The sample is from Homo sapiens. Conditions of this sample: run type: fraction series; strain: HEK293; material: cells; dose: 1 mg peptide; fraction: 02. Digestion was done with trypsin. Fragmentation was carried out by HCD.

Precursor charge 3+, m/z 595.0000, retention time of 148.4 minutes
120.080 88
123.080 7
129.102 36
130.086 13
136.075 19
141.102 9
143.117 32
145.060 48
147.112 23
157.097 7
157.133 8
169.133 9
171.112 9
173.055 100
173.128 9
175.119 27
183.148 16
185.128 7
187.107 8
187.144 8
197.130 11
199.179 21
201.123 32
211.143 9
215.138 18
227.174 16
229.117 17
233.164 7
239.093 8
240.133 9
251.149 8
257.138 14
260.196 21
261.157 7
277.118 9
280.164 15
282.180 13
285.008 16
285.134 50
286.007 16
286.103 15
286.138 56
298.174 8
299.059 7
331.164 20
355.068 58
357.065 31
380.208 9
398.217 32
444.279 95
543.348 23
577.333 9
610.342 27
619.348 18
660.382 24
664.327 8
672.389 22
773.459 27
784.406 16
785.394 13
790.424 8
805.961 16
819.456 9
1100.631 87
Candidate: [+43.0058]-ELLFHPALFEVPSLK
Confidence: strong
Calculated monoisotopic mass: 1781.9716 Da
Source protein: Nuclear receptor-binding protein (NRBP1, Q9UHY1)
Organism: Homo sapiens
Measured neutral mass: 1781.978 Da
Stretches of unproven order: L3-F4, P6-L8, P12-S13
Peaks accounted for: 147.112 -> y1 +K | 260.196 -> y2 +L | 444.279 -> y4 +PS | 543.348 -> y5 +V | 672.389 -> y6 +E | 819.456 -> y7 +F | 1100.631 -> y10 +PAL | 619.348 -> y11^2 +H | 805.961 -> y14^2 +LLF | 173.055 -> b1 +[+43.0058]-E | 286.138 -> b2 +L | 129.102 -> y1-H2O | 130.086 -> y1-NH3 | 610.342 -> y11-H2O^2 | 145.060 -> a1 | 157.133 -> internal AL-CO | 169.133 -> internal VP-CO | 173.128 -> internal SL-CO | 185.128 -> internal AL | 197.130 -> internal VP | 199.179 -> internal LL-CO | 201.123 -> internal SL | 227.174 -> internal LL | 229.117 -> internal EV | 233.164 -> internal LF-CO | 257.138 -> internal FH-CO | 261.157 -> internal LF | 277.118 -> internal FE | 280.164 -> internal PSL-H2O | 282.180 -> internal PAL | 285.134 -> internal FH | 298.174 -> internal PSL | 398.217 -> internal LFH | 120.080 -> imm(F)